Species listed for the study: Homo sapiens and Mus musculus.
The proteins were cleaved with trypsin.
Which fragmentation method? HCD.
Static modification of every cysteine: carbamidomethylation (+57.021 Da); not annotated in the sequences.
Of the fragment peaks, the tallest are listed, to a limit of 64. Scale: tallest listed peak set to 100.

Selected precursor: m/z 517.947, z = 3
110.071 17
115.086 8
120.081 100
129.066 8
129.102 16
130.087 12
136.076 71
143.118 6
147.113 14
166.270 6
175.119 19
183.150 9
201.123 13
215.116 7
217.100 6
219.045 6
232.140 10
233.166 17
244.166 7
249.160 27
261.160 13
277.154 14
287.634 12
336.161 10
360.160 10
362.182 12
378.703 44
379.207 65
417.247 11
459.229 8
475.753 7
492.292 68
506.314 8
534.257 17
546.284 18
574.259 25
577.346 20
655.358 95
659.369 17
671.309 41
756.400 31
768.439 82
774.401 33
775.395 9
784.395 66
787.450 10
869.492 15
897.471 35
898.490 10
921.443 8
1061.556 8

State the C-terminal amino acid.
Arginine (R).

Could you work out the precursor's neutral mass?
Evaluating 3 × (m/z − 1.00728) gives 1550.819 Da.

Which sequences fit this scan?
SSQRDPILYLFGR (firm)

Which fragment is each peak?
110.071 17 ?
115.086 8 ?
120.081 100 imm(F)
129.066 8 ?
129.102 16 ?
130.087 12 ?
136.076 71 imm(Y)
143.118 6 ?
147.113 14 ?
166.270 6 ?
175.119 19 y1
183.150 9 ?
201.123 13 ?
215.116 7 y2-NH3
217.100 6 ?
219.045 6 ?
232.140 10 y2
233.166 17 LF-CO internal
244.166 7 ?
249.160 27 LY-CO internal
261.160 13 LF internal
277.154 14 LY internal
287.634 12 b5^2
336.161 10 b6^2
360.160 10 ?
362.182 12 y3-NH3
378.703 44 ?
379.207 65 y3
417.247 11 ?
459.229 8 b4
475.753 7 ?
492.292 68 y4
506.314 8 ?
534.257 17 ?
546.284 18 ?
574.259 25 b5
577.346 20 ?
655.358 95 y5
659.369 17 ?
671.309 41 b6
756.400 31 a7
768.439 82 y6
774.401 33 ?
775.395 9 ?
784.395 66 b7
787.450 10 ?
869.492 15 ?
897.471 35 b8
898.490 10 ?
921.443 8 ?
1061.556 8 ?

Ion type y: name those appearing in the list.
y1, y2, y3, y4, y5 and y6.

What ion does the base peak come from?
The peak at m/z 120.081 is the ion imm(F), which here means the immonium ion of phenylalanine.